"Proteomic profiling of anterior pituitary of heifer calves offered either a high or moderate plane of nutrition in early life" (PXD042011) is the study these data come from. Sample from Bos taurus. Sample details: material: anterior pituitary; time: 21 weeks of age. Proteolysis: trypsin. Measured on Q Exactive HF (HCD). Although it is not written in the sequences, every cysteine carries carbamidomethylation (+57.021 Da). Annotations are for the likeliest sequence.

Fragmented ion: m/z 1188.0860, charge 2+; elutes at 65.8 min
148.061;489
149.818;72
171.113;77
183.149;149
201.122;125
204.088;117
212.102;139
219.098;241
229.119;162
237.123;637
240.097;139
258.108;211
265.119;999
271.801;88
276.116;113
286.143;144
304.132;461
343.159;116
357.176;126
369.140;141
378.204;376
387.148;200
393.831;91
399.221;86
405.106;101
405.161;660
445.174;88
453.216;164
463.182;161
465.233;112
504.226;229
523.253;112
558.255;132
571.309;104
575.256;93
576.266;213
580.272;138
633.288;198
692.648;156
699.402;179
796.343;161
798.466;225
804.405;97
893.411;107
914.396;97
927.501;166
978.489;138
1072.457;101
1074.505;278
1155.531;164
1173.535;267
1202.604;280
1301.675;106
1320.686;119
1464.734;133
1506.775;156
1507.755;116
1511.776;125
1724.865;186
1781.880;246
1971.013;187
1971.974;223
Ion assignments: 148.061 is y1 +E; 219.098 is y2 +A; 276.116 is y3 +G; 405.161 is y4 +E; 504.226 is y5 +V; 575.256 is y6 +A; 1074.505 is y11; 1202.604 is y12 +K; 1301.675 is y13 +V; 1464.734 is y14 +Y; 1724.865 is y16 +PY; 1781.880 is y17 +G; 265.119 is b2 +TY; 378.204 is b3 +L; 465.233 is b4 +S; 1173.535 is b10; 1511.776 is b13 +KPI; 1971.013 is b18; 258.108 is y3-18; 387.148 is y4-18; 576.266 is b5-18; 633.288 is b6-18; 893.411 is b8-18; 1155.531 is b10-18; 237.123 is a2; 171.113 is internal AV; 201.122 is internal LS; 229.119 is internal VE; 357.176 is internal AVEG; 399.221 is internal PIST; 523.253 is internal PYYV; 571.309 is internal PISTTA
Best candidate: TYLSEGPYYVKPISTTAVEGAE [0.99]
PTMs: none | Calculated mass: 2374.1580 Da | Intensity explained: 64% | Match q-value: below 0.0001 | Source protein: 26S proteasome non-ATPase regulatory subunit 5 (PSMD5, Q0P5A6) | Location: 482-503 | Species: Bos taurus | Residues whose order the peaks leave open: T1-Y2, P7-Y8, P12-I13, S14-T16